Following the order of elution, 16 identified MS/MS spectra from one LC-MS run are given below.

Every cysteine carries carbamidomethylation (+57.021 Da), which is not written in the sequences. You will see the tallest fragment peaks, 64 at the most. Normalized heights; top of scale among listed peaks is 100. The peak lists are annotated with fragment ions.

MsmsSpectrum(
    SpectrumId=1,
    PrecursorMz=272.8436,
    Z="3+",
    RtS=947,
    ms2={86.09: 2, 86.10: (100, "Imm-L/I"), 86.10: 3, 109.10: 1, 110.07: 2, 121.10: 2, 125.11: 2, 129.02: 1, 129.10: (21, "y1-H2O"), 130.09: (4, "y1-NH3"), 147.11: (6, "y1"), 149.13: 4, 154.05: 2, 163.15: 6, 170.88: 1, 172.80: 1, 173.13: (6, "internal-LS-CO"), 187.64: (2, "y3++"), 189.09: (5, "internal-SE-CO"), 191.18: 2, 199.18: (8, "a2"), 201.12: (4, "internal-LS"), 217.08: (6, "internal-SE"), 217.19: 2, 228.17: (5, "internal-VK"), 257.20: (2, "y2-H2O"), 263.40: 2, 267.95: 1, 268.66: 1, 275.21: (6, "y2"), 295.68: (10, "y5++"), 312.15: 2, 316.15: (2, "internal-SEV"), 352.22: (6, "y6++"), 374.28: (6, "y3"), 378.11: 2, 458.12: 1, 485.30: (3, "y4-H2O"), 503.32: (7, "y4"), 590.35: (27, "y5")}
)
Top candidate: LLSEVKK (0.99)
Modified residues: none; Chemical formula: C37H69N9O11; Precursor error: -3.3 ppm; Precursor neutral mass: 815.509 Da; Residues whose order the peaks leave open: none

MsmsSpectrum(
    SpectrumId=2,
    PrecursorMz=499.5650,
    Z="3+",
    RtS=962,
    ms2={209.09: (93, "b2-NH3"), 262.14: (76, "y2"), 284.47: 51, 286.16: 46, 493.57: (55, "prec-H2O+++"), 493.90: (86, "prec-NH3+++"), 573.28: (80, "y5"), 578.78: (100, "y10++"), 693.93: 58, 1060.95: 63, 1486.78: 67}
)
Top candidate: QPDPDENKPVDDK (0.90)
Modified residues: none; Chemical formula: C62H97N17O26; Precursor error: -3.9 ppm; Precursor neutral mass: 1495.673 Da; Residues whose order the peaks leave open: Q1-D3, P4-K8, P9-D11, D12-K13

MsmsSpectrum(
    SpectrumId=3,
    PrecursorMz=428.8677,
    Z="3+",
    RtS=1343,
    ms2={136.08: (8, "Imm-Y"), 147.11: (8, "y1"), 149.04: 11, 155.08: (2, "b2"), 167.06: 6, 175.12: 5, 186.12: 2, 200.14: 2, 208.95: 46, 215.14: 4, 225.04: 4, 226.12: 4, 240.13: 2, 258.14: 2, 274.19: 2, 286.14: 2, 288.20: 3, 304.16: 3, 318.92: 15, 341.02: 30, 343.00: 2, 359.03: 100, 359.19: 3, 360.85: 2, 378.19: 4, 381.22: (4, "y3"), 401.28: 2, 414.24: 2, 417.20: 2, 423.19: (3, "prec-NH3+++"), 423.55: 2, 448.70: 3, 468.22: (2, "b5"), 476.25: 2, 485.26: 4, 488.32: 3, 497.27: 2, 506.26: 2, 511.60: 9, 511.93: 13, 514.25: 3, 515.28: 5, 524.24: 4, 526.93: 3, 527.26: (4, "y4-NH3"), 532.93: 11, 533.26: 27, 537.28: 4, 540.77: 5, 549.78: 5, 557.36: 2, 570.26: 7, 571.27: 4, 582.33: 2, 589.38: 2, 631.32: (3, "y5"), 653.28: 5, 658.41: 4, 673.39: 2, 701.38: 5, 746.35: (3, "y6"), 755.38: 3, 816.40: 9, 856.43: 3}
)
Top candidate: GPQNAADSYPHK (0.90)
Modified residues: none; Chemical formula: C55H81N17O19; Precursor error: -6.4 ppm; Precursor neutral mass: 1283.581 Da; Residues whose order the peaks leave open: G1-P2, Q3-A5, S8-Y9, P10-H11

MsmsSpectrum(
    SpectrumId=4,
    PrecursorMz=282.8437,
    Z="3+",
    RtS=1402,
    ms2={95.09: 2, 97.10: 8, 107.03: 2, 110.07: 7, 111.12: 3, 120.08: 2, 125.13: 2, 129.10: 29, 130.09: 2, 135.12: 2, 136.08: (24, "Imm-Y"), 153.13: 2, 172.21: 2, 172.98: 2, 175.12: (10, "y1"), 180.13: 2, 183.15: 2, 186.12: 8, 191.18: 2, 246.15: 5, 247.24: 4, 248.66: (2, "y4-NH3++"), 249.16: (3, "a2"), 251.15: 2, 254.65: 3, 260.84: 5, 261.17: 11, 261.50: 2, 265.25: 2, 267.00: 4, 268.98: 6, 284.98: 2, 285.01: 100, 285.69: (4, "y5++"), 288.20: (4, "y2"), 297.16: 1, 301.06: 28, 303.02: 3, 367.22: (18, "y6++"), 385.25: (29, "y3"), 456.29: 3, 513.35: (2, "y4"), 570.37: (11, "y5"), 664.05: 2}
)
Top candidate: LYGKPIR (0.99)
Modified residues: none; Chemical formula: C40H67N11O9; Precursor error: -3.6 ppm; From protein: Splicing factor 3B subunit 4 (Sf3b4, G3H2U6); Position in protein: 79-85; Precursor neutral mass: 845.509 Da; Residues whose order the peaks leave open: none

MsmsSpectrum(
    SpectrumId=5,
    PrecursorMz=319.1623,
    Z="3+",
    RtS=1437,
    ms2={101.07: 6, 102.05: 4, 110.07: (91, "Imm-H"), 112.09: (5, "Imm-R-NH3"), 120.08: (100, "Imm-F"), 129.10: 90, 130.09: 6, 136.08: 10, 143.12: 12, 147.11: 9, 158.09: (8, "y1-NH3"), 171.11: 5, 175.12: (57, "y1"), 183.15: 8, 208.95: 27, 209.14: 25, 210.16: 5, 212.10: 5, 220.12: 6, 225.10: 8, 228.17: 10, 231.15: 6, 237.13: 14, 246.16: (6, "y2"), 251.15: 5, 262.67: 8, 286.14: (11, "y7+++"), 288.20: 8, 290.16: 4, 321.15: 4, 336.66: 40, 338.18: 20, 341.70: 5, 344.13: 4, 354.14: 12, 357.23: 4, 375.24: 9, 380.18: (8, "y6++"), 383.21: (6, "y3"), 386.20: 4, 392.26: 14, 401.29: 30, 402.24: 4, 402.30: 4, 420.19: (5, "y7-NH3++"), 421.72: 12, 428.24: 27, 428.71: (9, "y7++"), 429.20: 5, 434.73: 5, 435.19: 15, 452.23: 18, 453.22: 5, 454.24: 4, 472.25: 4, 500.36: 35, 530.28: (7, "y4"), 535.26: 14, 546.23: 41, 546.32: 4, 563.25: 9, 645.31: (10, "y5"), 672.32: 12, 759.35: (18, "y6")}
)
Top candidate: VPNDFHAR (0.99)
Modified residues: none; Chemical formula: C42H62N14O12; Precursor error: -2.2 ppm; Precursor neutral mass: 954.465 Da; Residues whose order the peaks leave open: none

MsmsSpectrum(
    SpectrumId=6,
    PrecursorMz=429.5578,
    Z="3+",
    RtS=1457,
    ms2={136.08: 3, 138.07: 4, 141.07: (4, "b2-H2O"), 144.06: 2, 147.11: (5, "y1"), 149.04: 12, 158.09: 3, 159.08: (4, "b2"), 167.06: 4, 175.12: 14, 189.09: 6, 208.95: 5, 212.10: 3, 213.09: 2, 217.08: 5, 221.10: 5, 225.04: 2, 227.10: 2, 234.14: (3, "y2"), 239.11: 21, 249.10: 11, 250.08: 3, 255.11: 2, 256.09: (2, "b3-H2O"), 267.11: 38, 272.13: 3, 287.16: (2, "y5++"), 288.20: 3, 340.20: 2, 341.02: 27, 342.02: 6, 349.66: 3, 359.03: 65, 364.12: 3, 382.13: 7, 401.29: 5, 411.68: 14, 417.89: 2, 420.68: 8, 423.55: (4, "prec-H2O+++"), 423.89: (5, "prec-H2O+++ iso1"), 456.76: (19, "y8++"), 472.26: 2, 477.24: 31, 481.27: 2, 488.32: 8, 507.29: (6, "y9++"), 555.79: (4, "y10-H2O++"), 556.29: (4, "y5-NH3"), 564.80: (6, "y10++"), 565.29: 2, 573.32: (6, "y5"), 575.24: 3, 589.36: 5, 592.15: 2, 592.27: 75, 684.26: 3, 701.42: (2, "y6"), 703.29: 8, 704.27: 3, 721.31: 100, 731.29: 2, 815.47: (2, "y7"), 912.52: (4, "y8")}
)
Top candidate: GTDTPNKPEISK (0.90)
Modified residues: none; Chemical formula: C54H91N15O21; Precursor error: +0.1 ppm; Precursor neutral mass: 1285.652 Da; Residues whose order the peaks leave open: G1-T2, P8-I10

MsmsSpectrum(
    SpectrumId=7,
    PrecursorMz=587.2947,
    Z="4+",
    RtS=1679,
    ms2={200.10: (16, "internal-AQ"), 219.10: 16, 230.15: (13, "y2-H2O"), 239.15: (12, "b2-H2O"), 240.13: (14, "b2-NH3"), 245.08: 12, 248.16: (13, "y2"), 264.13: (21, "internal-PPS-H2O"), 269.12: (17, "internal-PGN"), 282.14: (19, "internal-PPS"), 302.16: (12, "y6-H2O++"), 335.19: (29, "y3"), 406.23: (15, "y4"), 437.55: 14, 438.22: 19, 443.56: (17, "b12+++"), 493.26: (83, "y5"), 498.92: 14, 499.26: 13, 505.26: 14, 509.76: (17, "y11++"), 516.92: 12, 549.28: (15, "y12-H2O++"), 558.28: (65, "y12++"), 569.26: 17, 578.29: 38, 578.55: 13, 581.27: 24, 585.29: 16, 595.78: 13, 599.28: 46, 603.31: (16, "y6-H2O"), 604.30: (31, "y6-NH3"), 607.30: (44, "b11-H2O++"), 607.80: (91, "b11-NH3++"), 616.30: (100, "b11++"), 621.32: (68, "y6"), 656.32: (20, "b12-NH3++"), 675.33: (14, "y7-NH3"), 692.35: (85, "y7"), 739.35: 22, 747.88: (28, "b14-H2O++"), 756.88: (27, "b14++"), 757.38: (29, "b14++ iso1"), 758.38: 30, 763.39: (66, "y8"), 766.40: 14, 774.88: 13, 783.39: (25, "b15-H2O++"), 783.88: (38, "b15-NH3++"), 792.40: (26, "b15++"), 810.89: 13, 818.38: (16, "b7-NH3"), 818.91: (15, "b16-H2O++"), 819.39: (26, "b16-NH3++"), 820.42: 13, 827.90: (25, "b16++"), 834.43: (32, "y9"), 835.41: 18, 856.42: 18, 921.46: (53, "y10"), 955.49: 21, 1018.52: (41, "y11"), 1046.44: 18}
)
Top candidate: QKTGQEYKPGNPPSAAAQSASTK (0.99)
Modified residues: none; Chemical formula: C99H160N30O36; Precursor error: -4.9 ppm; Precursor neutral mass: 2345.150 Da; Residues whose order the peaks leave open: Q1-N11, T22-K23

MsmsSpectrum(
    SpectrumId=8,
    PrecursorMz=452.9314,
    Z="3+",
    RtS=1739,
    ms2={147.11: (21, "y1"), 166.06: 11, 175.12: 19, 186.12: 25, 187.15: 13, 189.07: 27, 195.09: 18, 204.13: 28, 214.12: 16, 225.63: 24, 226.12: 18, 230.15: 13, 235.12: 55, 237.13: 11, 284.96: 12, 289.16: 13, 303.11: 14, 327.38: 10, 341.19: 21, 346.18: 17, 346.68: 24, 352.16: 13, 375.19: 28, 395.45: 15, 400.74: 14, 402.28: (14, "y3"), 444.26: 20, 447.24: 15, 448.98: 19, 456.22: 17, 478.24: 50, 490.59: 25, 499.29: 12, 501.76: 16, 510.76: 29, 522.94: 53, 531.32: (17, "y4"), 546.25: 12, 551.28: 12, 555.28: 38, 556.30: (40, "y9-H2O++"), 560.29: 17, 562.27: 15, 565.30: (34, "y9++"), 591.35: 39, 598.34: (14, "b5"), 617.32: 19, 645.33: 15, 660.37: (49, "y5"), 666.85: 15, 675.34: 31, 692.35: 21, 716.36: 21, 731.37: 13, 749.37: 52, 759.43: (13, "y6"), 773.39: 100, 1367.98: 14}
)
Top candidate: VKQELVEEVRK (0.90)
Modified residues: none; Chemical formula: C59H105N17O19; Precursor error: -3.6 ppm; Precursor neutral mass: 1355.772 Da; Residues whose order the peaks leave open: V1-K2, Q3-L5, V9-R10

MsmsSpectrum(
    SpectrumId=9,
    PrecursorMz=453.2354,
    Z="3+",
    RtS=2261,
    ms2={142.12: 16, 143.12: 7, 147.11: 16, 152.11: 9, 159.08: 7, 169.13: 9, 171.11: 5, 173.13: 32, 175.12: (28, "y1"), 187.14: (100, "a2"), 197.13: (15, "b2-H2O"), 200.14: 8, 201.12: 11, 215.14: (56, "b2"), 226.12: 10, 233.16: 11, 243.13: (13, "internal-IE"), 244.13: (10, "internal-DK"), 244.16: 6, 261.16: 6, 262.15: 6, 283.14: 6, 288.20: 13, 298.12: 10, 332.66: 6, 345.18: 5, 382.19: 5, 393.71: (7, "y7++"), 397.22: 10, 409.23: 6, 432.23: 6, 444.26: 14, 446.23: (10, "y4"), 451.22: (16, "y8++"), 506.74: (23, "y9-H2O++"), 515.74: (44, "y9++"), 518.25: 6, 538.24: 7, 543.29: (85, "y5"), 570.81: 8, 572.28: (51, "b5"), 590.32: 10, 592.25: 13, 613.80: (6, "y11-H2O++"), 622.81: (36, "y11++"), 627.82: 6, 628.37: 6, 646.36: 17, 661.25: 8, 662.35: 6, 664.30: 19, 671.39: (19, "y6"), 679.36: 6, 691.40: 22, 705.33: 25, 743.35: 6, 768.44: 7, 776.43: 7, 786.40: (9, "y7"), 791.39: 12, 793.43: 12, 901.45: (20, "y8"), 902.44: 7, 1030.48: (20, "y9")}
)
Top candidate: LTIEDDKPAAER (0.99)
Modified residues: none; Chemical formula: C57H96N16O22; Precursor error: -3.0 ppm; Precursor neutral mass: 1356.684 Da; Residues whose order the peaks leave open: A9-E11

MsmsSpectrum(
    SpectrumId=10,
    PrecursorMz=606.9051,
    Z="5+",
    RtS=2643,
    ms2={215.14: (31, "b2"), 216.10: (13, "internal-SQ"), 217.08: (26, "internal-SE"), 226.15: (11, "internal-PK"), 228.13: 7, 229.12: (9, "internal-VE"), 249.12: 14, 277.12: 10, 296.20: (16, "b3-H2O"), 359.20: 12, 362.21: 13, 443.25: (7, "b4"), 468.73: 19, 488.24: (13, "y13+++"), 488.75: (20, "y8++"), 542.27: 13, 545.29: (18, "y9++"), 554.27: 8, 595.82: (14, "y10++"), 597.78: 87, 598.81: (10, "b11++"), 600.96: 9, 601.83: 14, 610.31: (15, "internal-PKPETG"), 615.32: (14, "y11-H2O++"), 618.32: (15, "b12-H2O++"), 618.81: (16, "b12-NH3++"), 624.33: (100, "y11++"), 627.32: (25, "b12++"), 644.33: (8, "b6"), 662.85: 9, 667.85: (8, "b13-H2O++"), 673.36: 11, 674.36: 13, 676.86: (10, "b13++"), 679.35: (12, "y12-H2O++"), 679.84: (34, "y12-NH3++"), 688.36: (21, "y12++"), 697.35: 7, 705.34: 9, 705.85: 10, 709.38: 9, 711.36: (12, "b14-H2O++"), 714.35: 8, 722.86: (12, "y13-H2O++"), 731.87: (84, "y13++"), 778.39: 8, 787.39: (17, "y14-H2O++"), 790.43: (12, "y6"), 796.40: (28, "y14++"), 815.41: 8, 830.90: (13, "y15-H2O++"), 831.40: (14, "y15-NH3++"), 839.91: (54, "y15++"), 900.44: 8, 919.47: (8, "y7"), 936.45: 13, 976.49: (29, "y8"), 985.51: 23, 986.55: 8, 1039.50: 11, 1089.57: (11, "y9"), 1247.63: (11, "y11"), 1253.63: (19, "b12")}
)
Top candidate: LTVENSPKPETGVSESQGTLGEEEEKKK (0.99)
Modified residues: none; Chemical formula: C127H212N34O51; Precursor error: -4.9 ppm; Precursor neutral mass: 3029.489 Da; Residues whose order the peaks leave open: L1-T2, V3-E4, N5-S6, P7-T11, E23-K28

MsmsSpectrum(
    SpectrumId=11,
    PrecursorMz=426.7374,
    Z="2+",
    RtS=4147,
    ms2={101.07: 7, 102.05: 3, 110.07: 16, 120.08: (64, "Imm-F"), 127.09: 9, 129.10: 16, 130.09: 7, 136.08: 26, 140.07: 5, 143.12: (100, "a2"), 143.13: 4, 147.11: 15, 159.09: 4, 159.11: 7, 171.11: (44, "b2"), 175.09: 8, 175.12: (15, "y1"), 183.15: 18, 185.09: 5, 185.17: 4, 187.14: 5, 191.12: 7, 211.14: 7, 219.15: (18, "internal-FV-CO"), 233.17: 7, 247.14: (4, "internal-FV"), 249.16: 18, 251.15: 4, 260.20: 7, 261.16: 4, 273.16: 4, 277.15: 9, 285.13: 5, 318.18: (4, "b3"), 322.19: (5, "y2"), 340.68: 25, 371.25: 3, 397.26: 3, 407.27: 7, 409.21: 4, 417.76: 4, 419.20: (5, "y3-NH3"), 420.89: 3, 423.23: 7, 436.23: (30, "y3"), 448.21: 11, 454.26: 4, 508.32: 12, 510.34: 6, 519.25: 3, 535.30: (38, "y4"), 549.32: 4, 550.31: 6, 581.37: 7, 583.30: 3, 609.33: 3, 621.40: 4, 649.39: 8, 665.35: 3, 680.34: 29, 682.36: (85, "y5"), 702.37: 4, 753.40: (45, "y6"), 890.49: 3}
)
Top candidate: VAFVNFR (0.99)
Modified residues: none; Chemical formula: C41H61N11O9; Precursor error: -6.0 ppm; Precursor neutral mass: 851.460 Da; Residues whose order the peaks leave open: none

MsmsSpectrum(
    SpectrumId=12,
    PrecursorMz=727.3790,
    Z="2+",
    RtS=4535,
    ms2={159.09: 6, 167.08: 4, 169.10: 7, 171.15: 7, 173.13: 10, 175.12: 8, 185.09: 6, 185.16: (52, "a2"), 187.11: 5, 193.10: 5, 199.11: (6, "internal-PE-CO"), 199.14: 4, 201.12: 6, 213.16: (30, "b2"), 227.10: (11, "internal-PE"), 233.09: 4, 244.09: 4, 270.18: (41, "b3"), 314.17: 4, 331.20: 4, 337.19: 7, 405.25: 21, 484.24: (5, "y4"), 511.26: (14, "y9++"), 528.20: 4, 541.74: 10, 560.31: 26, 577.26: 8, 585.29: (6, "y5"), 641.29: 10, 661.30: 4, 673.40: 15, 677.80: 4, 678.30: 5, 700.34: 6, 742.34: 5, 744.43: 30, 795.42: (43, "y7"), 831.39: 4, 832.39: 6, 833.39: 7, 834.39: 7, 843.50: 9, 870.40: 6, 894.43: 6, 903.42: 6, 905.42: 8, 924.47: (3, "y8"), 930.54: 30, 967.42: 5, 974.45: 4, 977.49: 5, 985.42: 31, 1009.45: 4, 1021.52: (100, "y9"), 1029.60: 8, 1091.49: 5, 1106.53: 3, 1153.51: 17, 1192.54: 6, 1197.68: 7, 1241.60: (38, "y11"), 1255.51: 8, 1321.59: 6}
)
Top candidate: VIGYPEPLTSSYK (0.99)
Modified residues: none; Chemical formula: C68H104N14O21; Precursor error: -4.5 ppm; From protein: DNA polymerase alpha subunit B (Pola2, G3IIW2); Position in protein: 195-207; Precursor neutral mass: 1452.743 Da; Residues whose order the peaks leave open: V1-I2, P7-L8, S10-K13

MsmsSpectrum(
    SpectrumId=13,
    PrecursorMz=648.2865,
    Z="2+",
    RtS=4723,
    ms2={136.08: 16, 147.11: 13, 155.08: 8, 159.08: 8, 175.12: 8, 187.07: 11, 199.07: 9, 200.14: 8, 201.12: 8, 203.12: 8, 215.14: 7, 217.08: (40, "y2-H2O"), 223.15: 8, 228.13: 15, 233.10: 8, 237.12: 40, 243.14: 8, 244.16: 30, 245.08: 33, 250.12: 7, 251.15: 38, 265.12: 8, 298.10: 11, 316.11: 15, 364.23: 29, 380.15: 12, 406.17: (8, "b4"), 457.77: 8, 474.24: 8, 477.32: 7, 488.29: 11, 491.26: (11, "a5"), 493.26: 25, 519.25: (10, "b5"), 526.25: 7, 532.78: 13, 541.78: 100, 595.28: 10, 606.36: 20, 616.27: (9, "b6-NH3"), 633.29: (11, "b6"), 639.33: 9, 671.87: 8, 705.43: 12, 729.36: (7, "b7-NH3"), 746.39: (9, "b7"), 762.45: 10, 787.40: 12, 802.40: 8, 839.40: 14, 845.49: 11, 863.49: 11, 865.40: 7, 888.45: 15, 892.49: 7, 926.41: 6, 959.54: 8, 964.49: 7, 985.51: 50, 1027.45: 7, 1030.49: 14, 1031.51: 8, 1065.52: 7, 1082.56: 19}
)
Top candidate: FGSNINLEADES (0.90)
Modified residues: none; Chemical formula: C54H82N14O23; Precursor error: -7.2 ppm; Precursor neutral mass: 1294.558 Da; Residues whose order the peaks leave open: F1-N4, E8-S12
Likely also present: LHIIEVGTPPTGNQPFPK (3+), giving y1 147.11, y2 244.16, b2 251.15, b3 364.23, b4 477.32, y4 488.29, b5 606.36, b6 705.43, b7 762.45, y7 787.40, b8 863.49, y9 985.51, y10 1082.56

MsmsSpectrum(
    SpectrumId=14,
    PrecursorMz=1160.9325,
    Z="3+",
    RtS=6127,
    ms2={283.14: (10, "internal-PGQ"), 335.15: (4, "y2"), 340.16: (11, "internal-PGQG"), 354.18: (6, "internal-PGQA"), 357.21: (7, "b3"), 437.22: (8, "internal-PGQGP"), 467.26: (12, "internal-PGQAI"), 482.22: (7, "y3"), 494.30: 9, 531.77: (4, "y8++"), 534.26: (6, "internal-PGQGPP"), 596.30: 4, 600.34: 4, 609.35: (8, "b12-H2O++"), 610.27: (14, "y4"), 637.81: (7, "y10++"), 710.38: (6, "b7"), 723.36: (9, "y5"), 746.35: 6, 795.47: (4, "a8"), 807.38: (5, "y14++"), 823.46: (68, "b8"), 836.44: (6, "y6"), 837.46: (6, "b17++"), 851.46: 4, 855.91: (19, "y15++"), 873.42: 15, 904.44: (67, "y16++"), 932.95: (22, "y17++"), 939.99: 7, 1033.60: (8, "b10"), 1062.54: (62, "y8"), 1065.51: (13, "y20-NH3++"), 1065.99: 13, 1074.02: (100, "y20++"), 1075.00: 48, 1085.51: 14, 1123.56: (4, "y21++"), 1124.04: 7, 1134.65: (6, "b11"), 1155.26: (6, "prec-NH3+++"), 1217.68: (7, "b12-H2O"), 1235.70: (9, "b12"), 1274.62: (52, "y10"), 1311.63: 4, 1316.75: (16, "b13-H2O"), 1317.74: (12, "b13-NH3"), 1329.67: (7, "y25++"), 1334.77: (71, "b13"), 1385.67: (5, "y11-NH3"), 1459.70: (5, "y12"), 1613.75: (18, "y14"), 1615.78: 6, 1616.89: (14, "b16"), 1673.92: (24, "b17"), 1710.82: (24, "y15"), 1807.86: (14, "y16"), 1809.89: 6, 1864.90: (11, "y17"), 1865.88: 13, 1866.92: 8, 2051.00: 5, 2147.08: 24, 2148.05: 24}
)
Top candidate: KVEPGQAIPLTTVPGQGPPPGGQPDPELLQFCR (0.99)
Modified residues: only the fixed ones; Chemical formula: C155H246N42O47S; Precursor error: -3.3 ppm; Precursor neutral mass: 3479.776 Da; Residues whose order the peaks leave open: K1-E3, P4-A7, P9-L10, P14-Q16, P20-G21, G22-Q23, P24-D25, P26-E27, C32-R33

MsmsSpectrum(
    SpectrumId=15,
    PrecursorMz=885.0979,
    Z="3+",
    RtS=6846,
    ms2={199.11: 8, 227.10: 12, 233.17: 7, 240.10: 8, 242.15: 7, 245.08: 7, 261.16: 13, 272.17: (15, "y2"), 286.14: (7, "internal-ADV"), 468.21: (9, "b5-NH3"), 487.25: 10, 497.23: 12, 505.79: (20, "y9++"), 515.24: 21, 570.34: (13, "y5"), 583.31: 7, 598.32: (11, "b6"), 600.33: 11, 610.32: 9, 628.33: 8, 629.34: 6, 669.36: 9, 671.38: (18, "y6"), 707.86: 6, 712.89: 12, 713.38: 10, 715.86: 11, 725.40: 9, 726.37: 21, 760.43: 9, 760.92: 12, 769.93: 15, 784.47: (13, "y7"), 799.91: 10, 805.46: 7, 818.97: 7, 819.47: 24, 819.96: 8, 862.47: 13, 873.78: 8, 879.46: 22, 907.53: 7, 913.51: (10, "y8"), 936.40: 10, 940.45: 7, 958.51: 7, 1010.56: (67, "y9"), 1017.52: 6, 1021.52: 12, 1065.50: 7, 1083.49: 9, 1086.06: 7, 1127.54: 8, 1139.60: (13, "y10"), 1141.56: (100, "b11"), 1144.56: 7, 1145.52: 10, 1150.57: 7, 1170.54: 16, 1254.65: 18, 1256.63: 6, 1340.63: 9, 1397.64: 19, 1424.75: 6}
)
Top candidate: QADVALLEETADEEEPELTANLPR (0.90)
Modified residues: none; Chemical formula: C112H181N29O45; Precursor error: -1.8 ppm; Precursor neutral mass: 2652.272 Da; Residues whose order the peaks leave open: Q1-L6, L7-A11, D12-E14, A20-L22, P23-R24

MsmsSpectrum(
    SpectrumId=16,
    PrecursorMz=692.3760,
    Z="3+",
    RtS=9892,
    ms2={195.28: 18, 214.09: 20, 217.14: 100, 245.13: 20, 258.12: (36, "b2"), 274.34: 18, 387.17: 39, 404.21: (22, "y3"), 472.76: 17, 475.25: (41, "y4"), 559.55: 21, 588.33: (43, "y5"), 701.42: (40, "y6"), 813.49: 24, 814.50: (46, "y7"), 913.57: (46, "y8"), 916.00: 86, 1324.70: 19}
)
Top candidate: AWELYGSANAVVLLIAQEK (0.90)
Modified residues: none; Chemical formula: C96H151N23O28; Precursor error: -1.8 ppm; From protein: Glutathione synthetase (Gss, G3HAP7); Position in protein: 195-213; Precursor neutral mass: 2074.106 Da; Residues whose order the peaks leave open: A1-W2, E3-V11, Q17-K19

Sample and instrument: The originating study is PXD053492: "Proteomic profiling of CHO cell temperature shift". Sample source (organism): Cricetulus griseus. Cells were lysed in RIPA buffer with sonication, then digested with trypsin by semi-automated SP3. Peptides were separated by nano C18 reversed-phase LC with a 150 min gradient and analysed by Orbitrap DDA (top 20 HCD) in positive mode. Sample details: strain: CHO-K1 (monoclonal antibody producing); material: cells; medium: SFM-II; treatment: temperature shift to 31 °C. Proteolysis was carried out with trypsin. Fragmentation: HCD; instrument: Orbitrap Eclipse.